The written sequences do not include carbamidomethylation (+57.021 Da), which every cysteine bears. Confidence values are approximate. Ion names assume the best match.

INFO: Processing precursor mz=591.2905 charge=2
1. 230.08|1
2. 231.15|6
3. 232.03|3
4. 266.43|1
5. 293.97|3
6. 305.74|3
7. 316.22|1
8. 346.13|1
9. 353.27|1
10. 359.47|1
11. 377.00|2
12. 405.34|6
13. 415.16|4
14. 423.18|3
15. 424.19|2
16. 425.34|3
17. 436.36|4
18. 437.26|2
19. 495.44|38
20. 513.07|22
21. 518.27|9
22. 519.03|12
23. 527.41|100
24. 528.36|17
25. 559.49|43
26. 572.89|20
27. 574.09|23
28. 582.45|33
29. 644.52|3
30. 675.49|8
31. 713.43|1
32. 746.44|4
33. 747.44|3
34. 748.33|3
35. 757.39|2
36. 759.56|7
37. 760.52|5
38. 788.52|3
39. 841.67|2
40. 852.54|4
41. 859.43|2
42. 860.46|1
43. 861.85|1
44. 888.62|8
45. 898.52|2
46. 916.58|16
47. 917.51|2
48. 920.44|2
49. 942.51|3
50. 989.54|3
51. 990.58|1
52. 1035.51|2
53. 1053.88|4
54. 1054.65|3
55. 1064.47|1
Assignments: {"y5+": 675.49, "y6+ +A": 746.44, "y8+ +GL": 916.58, "y9++ +H": 527.41, "b4+": 436.36, "b6+ +AH": 644.52, "b7+ +D": 759.56, "b8+ +E": 888.62, "y3-H2O+": 405.34, "b9++ or y9-H2O++": 518.27, "prec-H2O++": 582.45, "y6+ isotope": 747.44, "y8+ isotope": 917.51}
First choice: KHGLAHDEM[Oxidation]K
Match probability: 0.99
Could also be: none
Modified residues: oxidation on M9
Formula: C49H80N16O16S
Theoretical neutral mass: 1180.5659 Da
Precursor mass error: +0.5 ppm
Organism: Homo sapiens
Precursor neutral mass: 1180.566 Da
Order not fixed by the main ion series: G3-L4, M9-K10

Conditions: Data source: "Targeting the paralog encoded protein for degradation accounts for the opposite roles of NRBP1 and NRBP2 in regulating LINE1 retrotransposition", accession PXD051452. The sample was prepared from Homo sapiens. Experimental condition: strain: MCF-7; material: cells; extract: immunoprecipitate, in-gel trypsin digest. The peptides result from digestion with trypsin. Fragment masses are of low resolution, good to about 0.5 m/z.